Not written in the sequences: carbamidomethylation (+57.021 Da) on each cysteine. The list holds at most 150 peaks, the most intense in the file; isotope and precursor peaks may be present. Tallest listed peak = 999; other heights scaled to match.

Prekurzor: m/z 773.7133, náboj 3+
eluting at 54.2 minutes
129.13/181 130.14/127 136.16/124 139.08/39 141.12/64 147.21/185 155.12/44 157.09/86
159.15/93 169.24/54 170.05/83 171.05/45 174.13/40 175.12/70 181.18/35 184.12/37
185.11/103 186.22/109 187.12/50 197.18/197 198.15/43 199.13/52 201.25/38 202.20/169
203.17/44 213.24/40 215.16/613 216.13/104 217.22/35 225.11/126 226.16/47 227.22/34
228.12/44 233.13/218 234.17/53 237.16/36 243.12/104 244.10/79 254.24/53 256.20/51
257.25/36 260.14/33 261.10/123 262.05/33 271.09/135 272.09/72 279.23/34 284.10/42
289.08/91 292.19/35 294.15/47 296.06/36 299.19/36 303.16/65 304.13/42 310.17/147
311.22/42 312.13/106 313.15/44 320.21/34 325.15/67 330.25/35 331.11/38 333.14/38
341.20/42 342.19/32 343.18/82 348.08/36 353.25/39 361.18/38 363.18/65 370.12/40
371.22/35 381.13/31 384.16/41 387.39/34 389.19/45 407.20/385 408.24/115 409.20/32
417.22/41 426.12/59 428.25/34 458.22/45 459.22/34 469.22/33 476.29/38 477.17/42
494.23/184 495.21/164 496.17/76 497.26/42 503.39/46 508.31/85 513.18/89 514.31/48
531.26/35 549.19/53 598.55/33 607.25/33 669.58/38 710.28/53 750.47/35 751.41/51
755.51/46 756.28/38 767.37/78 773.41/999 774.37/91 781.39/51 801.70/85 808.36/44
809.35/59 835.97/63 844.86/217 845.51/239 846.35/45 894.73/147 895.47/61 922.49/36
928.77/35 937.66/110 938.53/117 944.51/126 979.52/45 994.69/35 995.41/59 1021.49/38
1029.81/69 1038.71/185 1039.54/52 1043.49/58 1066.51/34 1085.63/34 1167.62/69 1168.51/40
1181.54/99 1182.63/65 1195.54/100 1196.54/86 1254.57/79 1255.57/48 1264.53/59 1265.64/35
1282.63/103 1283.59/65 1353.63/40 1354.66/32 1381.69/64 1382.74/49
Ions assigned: y1-H2O 129.13 | y1 147.21 | b2-NH3 199.13 | y2-H2O 243.12 | y2 261.10 | b3 303.16 | y4-H2O 469.22
Peptide call: KSSPGTQDLLGIQTGMM(+15.99)APENK
Confidence: long shot
Other contenders: KSSPGTQDLLGIQTGM(+15.99)MAPENK (long shot)
Precursor neutral mass: 2318.118 Da

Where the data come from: Derived from Homo sapiens. The proteins had been digested by trypsin. MS/MS on Q Exactive HF, fragmentation by HCD. Low-resolution MS/MS; allow 0.5 m/z on fragment masses.